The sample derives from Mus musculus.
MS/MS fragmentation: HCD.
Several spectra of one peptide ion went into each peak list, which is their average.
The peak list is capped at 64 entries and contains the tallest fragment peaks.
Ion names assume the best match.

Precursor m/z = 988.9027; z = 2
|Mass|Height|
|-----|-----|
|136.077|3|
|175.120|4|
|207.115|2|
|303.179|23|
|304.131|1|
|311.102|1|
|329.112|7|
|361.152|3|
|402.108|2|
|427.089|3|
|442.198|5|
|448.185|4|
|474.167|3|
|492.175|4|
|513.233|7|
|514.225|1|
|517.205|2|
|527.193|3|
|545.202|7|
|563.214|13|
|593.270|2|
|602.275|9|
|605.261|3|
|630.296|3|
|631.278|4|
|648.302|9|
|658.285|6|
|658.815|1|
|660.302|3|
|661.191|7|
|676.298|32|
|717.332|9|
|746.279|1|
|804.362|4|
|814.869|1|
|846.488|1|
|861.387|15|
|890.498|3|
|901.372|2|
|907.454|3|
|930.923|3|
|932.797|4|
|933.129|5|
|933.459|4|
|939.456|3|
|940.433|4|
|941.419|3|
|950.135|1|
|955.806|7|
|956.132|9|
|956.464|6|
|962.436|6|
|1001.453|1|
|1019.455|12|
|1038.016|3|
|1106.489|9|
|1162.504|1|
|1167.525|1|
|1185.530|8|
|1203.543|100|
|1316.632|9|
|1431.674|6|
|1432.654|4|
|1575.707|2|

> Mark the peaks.
ion	m/z
y(1)	175.120
y(3)	303.179
y(9)	717.332
y(10)	804.362
y(11)	861.387
y(12)	962.436
y(13)	1019.455
y(14)	1106.489
y(15)	1203.543
y(15)++	602.275
y(16)	1316.632
y(16)++	658.815
y(19)	1575.707
b(3)	402.108
b(6)	661.191
y(13)-H2O	1001.453
y(15)-H2O	1185.530
y(15)-H2O++	593.270
b(3)-H3PO4	304.131
b(4)-H3PO4	361.152
b(5)-H3PO4	448.185
b(6)-H3PO4	563.214
b(7)-H3PO4	676.298
b(13)-H3PO4	1162.504
a(2)	207.115
S[Phospho]GSD internal	427.089
immonium Y	136.077

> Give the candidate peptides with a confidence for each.
AYS[Phospho]GSDLPSGTGSGGGGADGAR
How sure: 95%

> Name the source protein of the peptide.
E3 ubiquitin-protein ligase ZNRF2 (Znrf2, Q71FD5), residues 16 to 37.

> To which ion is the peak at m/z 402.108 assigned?
The annotation at m/z 402.108 is b(3), which stands for the first 3 residues (AYS), charge 1+.

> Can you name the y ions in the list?
y1, y3, y9, y10, y11, y12, y13, y14, y15, y16 and y19.